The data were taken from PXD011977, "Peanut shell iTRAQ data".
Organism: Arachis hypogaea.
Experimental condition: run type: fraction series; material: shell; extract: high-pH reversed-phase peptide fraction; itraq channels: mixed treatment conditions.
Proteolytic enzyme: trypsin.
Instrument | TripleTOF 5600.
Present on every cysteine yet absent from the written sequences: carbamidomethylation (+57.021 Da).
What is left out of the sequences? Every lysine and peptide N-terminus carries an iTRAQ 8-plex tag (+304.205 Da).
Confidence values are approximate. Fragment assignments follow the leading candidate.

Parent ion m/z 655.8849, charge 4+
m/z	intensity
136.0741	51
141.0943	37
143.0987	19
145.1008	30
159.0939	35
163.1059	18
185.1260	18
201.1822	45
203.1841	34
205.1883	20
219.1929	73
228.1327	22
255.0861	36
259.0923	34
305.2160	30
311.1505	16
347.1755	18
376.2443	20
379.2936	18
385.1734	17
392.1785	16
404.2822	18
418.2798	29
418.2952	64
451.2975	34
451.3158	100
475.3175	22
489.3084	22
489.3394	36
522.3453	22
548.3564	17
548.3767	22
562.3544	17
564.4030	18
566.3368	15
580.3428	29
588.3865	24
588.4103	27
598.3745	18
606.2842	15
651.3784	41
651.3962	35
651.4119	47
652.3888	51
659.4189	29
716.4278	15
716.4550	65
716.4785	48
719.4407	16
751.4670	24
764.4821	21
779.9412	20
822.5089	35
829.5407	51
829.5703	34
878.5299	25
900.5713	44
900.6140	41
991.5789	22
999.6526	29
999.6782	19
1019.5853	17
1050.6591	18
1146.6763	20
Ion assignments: 451.3158: y1 | 651.3962: y3 | 764.4821: y4 | 878.5299: y5 | 418.2952: b1 | 475.3175: b2 | 588.4103: b3 | 716.4550: b5 | 829.5407: b6 | 900.5713: b7 | 999.6526: b8 | 1146.6763: b9 | 562.3544: y2-H2O | 651.3784: prec-H2O^4+
Likeliest peptide: IGLAGLAVM(+15.99)GQNLALNIAEK, probability 0.99
Modifications: oxidation on M9 | Theoretical neutral mass: 2619.5243 Da | Precursor mass error: -5.3 ppm | Explained intensity: 29% | Backbone bonds with an ion: 12 of 19 | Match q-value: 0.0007 | Measured neutral mass: 2619.510 Da | Residues whose order the peaks leave open: A4-G5, G10-L15, A18-E19